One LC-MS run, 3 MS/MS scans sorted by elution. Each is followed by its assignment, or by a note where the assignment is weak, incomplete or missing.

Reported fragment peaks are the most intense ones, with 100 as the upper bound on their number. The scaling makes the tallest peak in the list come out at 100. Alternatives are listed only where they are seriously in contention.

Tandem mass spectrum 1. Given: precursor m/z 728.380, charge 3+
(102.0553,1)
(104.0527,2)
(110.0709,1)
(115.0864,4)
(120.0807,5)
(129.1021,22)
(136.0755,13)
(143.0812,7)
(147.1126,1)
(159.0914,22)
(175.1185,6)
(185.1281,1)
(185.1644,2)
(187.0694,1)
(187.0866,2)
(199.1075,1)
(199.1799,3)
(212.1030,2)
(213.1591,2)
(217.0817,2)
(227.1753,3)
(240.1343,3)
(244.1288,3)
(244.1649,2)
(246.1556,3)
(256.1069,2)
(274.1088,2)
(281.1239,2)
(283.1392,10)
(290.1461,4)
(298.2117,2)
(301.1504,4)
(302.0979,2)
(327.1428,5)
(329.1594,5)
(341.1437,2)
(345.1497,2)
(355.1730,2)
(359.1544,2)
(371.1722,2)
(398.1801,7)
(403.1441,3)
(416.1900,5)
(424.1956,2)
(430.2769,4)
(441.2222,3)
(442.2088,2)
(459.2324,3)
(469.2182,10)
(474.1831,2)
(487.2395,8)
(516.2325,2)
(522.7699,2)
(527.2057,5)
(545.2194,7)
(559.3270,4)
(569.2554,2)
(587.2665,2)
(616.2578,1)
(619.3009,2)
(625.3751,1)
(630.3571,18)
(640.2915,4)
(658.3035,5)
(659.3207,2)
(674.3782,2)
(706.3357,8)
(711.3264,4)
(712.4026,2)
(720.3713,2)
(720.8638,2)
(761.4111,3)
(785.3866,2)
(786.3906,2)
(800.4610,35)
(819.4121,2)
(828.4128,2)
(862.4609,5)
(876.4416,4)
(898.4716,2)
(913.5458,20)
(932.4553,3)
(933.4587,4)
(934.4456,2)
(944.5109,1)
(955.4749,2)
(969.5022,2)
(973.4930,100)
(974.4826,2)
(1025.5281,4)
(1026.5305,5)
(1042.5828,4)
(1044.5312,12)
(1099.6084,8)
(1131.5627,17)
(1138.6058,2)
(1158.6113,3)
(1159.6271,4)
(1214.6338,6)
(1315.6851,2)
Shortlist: {"MKAEDPLFILYTSGSTGKPK": 0.90}
Annotated peaks: {"y1": 147.1126, "y2": 244.1649, "y7": 674.3782, "y8": 761.4111, "y9": 862.4609, "y10": 1025.5281, "y11": 1138.6058, "b7": 785.3866, "b8": 932.4553, "b10": 1158.6113, "y1-H2O": 129.1021, "b4-H2O": 442.2088, "imm. E": 102.0553, "imm. M": 104.0527, "imm. F": 120.0807, "imm. Y": 136.0755, "y10 13C": 1026.5305}

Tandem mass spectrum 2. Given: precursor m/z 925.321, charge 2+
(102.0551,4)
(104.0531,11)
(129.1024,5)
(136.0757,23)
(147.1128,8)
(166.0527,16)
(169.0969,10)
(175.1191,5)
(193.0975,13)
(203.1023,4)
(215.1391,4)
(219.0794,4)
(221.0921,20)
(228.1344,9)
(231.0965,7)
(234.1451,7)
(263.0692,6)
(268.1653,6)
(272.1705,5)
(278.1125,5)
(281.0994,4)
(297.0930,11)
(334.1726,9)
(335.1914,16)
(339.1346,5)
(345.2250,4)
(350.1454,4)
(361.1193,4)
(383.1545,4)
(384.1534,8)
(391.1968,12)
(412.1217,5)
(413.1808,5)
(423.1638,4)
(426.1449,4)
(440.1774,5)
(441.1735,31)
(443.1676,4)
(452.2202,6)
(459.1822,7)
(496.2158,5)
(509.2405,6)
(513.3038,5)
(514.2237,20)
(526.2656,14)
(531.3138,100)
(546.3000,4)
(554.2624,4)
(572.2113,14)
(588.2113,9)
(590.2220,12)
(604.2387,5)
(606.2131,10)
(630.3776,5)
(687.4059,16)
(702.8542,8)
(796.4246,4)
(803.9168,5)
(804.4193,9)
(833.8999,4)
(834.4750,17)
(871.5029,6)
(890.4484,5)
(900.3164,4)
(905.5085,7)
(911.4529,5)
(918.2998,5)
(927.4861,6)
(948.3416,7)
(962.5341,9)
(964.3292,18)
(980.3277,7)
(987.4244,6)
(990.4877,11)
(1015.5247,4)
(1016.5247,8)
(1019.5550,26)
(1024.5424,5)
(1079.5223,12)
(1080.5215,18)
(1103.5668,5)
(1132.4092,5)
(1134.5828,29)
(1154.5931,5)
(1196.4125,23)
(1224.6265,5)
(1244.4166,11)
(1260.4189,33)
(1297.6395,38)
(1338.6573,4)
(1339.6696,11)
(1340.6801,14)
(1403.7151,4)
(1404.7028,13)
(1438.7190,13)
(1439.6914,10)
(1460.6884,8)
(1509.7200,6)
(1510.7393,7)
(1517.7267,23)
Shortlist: {"ESAGGGMPGGM[Oxidation]GGMGGMDMM[Oxidation]": 0.45, "ESAGGGMPGGM[Oxidation]GGMGGMDM[Oxidation]M": 0.20, "ESAGGGMPGGMGGM[Oxidation]GGMDMM[Oxidation]": 0.05, "ESAGGGMPGGMGGMGGM[Oxidation]DMM[Oxidation]": 0.05, "something else": 0.25}
Positional isomers that this scan does not fully resolve.
Annotated peaks (best match): {"y1": 166.0527, "y2": 297.0930, "y3": 412.1217, "y13": 1260.4189, "b6": 459.1822, "b7": 590.2220, "y13-CH4SO": 1196.4125, "b5-H2O": 384.1534, "b6-H2O": 441.1735, "b7-H2O": 572.2113, "a1": 102.0551, "imm. M": 104.0531}
Another precursor seems to contribute: GYIGYYDGGAFGVPVTSK, charge 2, m/z 925.95; its peaks: y1 147.1128, b2 221.0921, y2 234.1451, b3 334.1726, y3 335.1914, b4 391.1968, y5 531.3138, b5 554.2624, y6 630.3776, y7 687.4059, y8 834.4750, y9 905.5085, y10 962.5341, y11 1019.5550, y12 1134.5828, y13 1297.6395, y15 1517.7267

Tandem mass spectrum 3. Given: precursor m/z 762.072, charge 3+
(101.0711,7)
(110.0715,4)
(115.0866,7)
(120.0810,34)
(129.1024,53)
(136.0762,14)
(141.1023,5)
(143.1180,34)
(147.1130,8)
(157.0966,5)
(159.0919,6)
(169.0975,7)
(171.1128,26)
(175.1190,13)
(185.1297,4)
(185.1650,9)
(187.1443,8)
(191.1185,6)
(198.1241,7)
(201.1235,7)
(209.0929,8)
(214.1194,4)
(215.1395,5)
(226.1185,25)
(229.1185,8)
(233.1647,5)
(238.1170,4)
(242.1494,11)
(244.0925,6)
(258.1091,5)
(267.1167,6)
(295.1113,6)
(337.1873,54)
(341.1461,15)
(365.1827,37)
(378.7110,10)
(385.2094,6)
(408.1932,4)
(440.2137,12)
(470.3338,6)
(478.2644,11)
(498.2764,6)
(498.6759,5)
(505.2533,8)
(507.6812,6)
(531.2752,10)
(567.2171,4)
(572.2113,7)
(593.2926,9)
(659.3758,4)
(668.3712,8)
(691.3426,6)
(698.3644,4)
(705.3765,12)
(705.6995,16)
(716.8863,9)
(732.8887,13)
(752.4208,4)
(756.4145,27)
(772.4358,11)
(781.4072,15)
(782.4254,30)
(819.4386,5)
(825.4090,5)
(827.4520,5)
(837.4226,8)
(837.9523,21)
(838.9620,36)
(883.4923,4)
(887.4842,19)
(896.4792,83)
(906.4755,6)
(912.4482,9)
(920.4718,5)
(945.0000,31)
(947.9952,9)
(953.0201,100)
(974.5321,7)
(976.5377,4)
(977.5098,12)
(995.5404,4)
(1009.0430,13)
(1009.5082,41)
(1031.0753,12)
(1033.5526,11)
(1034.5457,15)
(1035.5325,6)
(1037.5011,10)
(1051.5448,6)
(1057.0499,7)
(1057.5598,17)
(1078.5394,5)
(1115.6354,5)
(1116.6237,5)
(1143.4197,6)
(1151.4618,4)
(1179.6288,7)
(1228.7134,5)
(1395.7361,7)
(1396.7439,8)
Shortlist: {"VAPQDVIESLSFSARPGNQLR": 0.90}
Annotated peaks: {"y1": 175.1190, "y13^2": 716.8863, "y14^2": 781.4072, "y15^2": 837.9523, "y16^2": 887.4842, "y17^2": 945.0000, "y19^2": 1057.5598, "y19^3": 705.3765, "b2": 171.1128, "b6-NH3": 593.2926, "b10-H2O": 1034.5457, "b10-NH3": 1035.5325, "a2": 143.1180, "int PQD": 341.1461, "int PQDV": 440.2137, "imm. Q": 101.0711, "imm. F": 120.0810}

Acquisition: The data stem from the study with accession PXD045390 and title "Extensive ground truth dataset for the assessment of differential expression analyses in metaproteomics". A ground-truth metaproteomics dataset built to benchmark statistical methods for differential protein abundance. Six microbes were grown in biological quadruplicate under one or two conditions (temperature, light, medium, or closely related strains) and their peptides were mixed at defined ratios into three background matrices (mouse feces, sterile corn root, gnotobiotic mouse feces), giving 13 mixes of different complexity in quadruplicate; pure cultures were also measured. FASP (pure cultures, matrix 1) or S-Trap (matrices 2, 3) lysis and tryptic digestion, C18 desalting; peptides mixed at defined ratios; 1 µg on 75 cm C18 nanoLC, 140 min gradient, Orbitrap Exploris 480 DDA top15. Digestion of the proteins employed trypsin. These are HCD spectra acquired on Orbitrap Exploris 480.